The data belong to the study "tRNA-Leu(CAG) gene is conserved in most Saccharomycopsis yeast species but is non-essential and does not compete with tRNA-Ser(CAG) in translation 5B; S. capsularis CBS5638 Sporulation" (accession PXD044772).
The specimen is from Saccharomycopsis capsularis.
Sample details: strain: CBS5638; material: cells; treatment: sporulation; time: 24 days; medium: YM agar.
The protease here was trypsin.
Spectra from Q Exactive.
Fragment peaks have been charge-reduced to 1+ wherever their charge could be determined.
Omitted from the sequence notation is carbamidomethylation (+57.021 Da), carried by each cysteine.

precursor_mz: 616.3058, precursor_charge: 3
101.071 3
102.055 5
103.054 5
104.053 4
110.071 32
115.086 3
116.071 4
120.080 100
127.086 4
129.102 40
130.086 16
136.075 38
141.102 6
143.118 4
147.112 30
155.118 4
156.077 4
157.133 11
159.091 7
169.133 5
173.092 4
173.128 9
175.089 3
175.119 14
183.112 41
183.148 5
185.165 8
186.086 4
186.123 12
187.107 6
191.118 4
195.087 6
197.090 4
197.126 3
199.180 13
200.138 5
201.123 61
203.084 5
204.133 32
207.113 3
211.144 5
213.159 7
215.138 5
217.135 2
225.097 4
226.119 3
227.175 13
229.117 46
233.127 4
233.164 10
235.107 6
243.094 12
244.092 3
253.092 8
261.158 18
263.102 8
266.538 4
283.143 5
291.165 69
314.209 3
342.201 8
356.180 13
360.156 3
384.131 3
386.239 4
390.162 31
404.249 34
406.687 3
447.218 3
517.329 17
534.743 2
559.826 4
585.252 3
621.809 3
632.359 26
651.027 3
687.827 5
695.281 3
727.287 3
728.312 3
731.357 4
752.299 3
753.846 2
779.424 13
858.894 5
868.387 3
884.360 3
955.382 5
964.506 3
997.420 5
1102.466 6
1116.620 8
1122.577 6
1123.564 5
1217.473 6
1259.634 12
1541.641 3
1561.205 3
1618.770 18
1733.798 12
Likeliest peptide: LDLMDHGTNAFDILSGK
Est. probability: 99%
Modified residues: none; Formula: C80H127N21O27S; Precursor mass error: +1.3 ppm; Share of listed intensity explained: 62%; Bonds covered: 14 of 16; Protein: Dynamin-related GTPase (DASC09_001610, A0AAV5QE43); Residues: 246-262; Precursor neutral mass: 1845.896 Da; Residues whose order the peaks leave open: G7-T8, N9-A10
Peak assignments: M immonium at 104.05, H immonium at 110.07, F immonium at 120.08, y(1)-H2O at 129.10, y(1)-NH3 at 130.09, y(1) at 147.11, int. NA at 186.09, y(2)-H2O at 186.12, y(2)-NH3 at 187.11, int. HG at 195.09, int. IL-CO at 199.18, a(2) at 201.12, y(2) at 204.13, int. DH-CO at 225.10, int. IL at 227.18, b(2) at 229.12, int. FD-CO at 235.11, int. DH at 253.09, int. FD at 263.10, y(3) at 291.17, a(3) at 314.21, b(3) at 342.20, int. DLM at 360.16, int. MDH at 384.13, y(4)-H2O at 386.24, y(4) at 404.25, y(5) at 517.33, b(10)^2 at 534.74, y(12)-NH3^2 at 621.81, y(6) at 632.36, y(13)^2 at 687.83, y(7) at 779.42, y(16)-NH3^2 at 858.89, y(9) at 964.51, y(11) at 1122.58, y(12) at 1259.63, y(15) at 1618.77, y(16) at 1733.80